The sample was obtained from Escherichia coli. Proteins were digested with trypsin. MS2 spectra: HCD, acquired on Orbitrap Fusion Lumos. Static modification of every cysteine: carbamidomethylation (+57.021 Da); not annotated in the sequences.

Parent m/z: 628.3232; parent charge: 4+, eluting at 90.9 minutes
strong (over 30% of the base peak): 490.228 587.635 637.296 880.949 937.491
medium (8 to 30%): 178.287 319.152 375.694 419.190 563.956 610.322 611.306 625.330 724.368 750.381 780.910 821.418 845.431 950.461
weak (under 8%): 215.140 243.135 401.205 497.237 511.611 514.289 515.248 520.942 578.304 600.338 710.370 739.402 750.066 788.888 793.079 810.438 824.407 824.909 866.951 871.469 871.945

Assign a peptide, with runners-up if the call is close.
1. IEDLRPFKADDFIEALFARED, probability 99%

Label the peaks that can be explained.
215.140: a2
243.135: b2
319.152: y5++
375.694: y6++
419.190: y3
490.228: y4
520.942: b13+++
563.956: b14+++
587.635: b15+++
610.322: b5-NH3
625.330: b16+++
637.296: y5
724.368: b12++
750.066: b19+++
750.381: y6
780.910: b13++
793.079: b20+++
821.418: y7
845.431: b14++
871.469: b7
871.945: b15-H2O++
880.949: b15++
937.491: b16++
950.461: y8

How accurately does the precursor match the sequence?
Calculated m/z: 628.3195; error: +5.9 ppm.

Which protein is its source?
Signal recognition particle receptor FtsY (ftsY, P10121), residues 477 to 497.